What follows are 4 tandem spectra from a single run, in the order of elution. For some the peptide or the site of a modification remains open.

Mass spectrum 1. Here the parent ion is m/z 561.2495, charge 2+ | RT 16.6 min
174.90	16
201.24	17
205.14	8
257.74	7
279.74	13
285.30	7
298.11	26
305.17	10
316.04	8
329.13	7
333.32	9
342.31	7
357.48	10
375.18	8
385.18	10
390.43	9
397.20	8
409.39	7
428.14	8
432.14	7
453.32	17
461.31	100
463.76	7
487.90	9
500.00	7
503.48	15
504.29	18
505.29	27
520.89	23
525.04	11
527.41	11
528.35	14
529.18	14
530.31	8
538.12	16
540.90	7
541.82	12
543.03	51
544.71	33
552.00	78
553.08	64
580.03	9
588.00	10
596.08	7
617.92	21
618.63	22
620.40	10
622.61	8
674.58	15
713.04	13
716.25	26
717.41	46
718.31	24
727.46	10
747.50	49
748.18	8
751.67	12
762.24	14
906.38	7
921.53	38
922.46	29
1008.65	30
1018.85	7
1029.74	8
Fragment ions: b2 = 201.24; b3-H2O or y3-NH3 = 357.48; b3 = 375.18; y7++ = 461.31; y4 = 503.48; b4 = 504.29; p-H2O++ = 552.00; y5 = 618.63; y6 = 747.50; b6 = 748.18; y7 = 921.53; y7 isotope = 922.46; y8 = 1008.65
Proposed peptide: ISC[+71.0371]EDEQAR
How sure: 0.90
Alternative assignments: none
Protein: Tyrosine-protein phosphatase non-receptor type 12 (PTPN12, Q05209)

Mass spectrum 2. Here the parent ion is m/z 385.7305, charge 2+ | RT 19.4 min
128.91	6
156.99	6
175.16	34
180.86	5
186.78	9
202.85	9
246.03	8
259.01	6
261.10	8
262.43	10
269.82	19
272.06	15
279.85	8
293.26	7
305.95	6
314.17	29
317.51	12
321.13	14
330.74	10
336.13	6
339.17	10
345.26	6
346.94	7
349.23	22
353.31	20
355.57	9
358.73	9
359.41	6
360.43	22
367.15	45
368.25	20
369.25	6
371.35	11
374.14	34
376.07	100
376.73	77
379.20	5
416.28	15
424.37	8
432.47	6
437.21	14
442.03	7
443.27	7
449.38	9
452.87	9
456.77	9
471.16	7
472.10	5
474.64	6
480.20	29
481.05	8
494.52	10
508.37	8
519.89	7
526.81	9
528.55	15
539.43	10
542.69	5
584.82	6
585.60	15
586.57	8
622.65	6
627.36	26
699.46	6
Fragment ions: no ion series assigned
Proposed peptide: no reliable match

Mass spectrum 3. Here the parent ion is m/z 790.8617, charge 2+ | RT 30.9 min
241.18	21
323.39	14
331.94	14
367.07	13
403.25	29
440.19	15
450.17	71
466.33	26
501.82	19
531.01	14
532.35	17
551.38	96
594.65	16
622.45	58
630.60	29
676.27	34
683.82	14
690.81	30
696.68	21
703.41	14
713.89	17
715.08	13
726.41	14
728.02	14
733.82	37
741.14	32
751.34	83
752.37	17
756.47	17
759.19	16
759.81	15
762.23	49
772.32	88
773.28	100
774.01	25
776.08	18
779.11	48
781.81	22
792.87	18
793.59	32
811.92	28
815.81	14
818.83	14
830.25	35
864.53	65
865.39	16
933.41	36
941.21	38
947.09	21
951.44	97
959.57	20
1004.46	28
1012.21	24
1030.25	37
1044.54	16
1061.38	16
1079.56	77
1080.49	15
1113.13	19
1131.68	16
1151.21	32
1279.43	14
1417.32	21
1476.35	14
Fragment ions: a4 = 403.25; y3 = 450.17; y4 = 551.38; y5 = 622.45; y12++ = 690.81; y13++ = 726.41; y6 = 751.34; y6 isotope = 752.37; p-H2O++ = 781.81; b8 = 830.25; y7 = 864.53; y7 isotope = 865.39; y8 = 951.44; b9 = 959.57; b10 = 1030.25; y9 = 1079.56; y9 isotope = 1080.49; b11 = 1131.68; y11 = 1279.43
Proposed peptide: EATEAQSLEATC[+71.0371]EK
How sure: 0.90
Alternative assignments: none

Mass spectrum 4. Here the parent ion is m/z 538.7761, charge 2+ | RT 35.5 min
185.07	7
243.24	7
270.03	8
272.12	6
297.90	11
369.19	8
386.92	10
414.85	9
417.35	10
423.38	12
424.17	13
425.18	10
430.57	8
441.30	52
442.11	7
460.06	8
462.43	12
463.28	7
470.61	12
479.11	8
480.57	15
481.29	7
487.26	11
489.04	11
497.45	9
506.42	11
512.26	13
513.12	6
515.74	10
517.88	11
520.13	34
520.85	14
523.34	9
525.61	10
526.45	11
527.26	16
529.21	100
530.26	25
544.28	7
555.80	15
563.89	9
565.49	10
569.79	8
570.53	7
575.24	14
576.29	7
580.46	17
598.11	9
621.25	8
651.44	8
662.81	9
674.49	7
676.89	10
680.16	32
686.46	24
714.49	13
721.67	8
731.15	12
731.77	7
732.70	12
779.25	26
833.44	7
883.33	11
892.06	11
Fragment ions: b2 = 185.07; a3 = 270.03; b5 = 512.26; y5 = 680.16; y6 = 779.25
Proposed peptide: ALIVDESC[+71.0371]R
How sure: 0.90
Alternative assignments: none
Protein: Phostensin (PPP1R18, Q6NYC8)

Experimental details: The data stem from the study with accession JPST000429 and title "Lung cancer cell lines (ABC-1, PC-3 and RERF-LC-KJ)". Species: Homo sapiens. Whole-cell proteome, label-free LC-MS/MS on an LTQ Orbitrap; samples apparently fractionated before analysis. Sample conditions: strain: ABC-1; material: cells; health: lung adenocarcinoma. Cleavage enzyme: trypsin. Recorded with CID fragmentation (instrument: LTQ Orbitrap). MS2 resolution: low (0.5 m/z tolerance).